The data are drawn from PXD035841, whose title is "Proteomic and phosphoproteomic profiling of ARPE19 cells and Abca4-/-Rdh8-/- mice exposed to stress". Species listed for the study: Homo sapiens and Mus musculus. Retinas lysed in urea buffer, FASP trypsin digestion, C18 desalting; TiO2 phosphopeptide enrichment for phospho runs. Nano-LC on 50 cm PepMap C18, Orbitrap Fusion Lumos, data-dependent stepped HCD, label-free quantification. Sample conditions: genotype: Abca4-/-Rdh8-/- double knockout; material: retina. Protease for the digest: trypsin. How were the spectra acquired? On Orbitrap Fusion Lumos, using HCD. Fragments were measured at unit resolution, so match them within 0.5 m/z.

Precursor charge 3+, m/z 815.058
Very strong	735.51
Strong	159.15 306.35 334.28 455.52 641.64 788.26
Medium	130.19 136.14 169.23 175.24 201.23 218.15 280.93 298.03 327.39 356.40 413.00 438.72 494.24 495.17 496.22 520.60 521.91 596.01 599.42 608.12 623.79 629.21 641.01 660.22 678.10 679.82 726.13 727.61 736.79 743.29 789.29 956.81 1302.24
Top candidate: FWPTQQWPAEDTDYAIYLAK
Estimated confidence: good, 90%
Modifications: none
Calculated mass: 2442.1532 Da
Intensity explained: 42%
Backbone bonds with an ion: 7 of 19
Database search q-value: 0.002
Neutral mass: 2442.152 Da
Fragment matches: imm. Y (136.14), imm. W (159.15), y2 (218.15), a2 (306.35), b2 (334.28), b3-H2O (413.00), y4 (494.24), b5 (660.22), y13++ (735.51), b6 (788.26), b6 M+1 (789.29), y16++ (956.81)